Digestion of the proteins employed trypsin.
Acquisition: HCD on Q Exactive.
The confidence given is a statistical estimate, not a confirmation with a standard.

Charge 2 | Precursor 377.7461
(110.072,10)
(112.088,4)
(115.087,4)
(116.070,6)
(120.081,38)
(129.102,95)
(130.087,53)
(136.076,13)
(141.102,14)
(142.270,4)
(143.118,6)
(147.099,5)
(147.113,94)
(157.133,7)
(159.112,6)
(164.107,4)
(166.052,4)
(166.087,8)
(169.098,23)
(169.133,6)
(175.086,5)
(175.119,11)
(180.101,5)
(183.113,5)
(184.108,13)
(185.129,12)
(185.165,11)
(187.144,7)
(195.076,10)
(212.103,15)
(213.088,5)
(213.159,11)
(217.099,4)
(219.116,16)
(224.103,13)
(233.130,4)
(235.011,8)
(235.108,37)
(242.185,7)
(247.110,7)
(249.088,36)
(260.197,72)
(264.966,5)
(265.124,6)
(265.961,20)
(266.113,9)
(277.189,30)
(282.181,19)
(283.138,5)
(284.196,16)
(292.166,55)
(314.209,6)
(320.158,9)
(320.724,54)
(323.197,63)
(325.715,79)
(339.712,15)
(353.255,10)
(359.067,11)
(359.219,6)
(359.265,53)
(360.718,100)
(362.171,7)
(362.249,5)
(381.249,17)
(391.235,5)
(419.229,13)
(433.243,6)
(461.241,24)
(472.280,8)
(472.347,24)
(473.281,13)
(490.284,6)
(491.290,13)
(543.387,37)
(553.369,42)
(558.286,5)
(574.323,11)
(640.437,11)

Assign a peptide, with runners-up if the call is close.
NPAIVLK [99%]

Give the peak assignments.
129.102 is y1-H2O | 130.087 is y1-NH3 | 147.113 is y1 | 184.108 is a2 | 195.076 is b2-NH3 | 212.103 is b2 | 242.185 is y2-H2O | 260.197 is y2 | 266.113 is b3-NH3 | 282.181 is int(PAI) | 283.138 is b3 | 284.196 is int(AIV) | 320.724 is y6²⁺ | 359.265 is y3 | 381.249 is int(PAIV) | 472.347 is y4 | 543.387 is y5 | 640.437 is y6

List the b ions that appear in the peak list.
b2 and b3.

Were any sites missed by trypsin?
None.

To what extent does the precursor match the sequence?
The calculated m/z is 377.7447, so the error is +3.7 ppm.

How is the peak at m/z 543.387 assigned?
The peak at m/z 543.387 is the ion y5, which here means the last 5 residues (AIVLK), charge 1+.